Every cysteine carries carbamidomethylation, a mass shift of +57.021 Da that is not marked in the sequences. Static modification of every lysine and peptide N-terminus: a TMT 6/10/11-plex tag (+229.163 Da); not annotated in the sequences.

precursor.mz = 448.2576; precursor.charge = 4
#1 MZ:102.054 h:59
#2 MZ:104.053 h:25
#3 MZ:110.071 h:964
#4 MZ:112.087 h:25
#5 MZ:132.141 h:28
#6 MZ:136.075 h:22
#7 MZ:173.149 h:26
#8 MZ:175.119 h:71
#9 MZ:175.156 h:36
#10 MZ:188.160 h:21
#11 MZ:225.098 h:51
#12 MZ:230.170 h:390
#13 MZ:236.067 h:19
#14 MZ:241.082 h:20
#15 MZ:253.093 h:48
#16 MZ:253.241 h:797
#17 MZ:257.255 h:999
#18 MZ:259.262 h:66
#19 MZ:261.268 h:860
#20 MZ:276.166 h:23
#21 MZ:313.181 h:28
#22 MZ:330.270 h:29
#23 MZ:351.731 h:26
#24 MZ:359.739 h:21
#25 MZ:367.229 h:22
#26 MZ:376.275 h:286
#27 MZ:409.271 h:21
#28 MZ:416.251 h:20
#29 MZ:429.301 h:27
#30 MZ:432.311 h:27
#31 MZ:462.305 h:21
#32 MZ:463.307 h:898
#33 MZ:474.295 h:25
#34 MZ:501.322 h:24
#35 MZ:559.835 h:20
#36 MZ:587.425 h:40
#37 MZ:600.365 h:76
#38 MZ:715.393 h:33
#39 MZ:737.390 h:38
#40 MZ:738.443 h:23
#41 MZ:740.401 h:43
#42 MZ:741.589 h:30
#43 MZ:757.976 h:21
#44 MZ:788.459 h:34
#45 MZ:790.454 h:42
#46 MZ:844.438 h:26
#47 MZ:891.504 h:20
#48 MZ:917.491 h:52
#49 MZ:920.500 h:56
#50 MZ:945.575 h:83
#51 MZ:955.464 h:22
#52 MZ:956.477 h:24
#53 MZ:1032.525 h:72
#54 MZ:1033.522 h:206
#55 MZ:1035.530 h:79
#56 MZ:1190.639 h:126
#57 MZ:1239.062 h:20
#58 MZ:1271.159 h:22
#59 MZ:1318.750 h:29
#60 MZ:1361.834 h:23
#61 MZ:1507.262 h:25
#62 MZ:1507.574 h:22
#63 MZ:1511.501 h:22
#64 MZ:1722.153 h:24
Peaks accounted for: y1 (376.275); y2 (463.307); y3 (600.365); y4 (715.393); y5 (844.438); b1 (587.425); b2^2 (359.739); b3^2 (409.271); b6 (1190.639); y6-H2O (955.464); immonium E (102.054); immonium M (104.053); immonium H (110.071); whole tag (230.170)
Peptide: KMVEEDHSK
Probability correct: 0.99
Mass error: +0.0 ppm
Share of listed intensity explained: 40%
Bonds covered: 8 of 8
Protein's organism: Mytilus galloprovincialis
Neutral mass: 1789.001 Da

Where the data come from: The biological source of the sample is Mytilus galloprovincialis. Recorded for this sample: run type: fraction series; material: gills; mixed conditions: control, solvent control (acetone) and TDCPP 10 µg/L at 7 and 28 days; extract: high pH reversed-phase peptide fraction; fraction: fraction 4. The sample was digested using trypsin. Source instrument: LTQ Orbitrap Elite.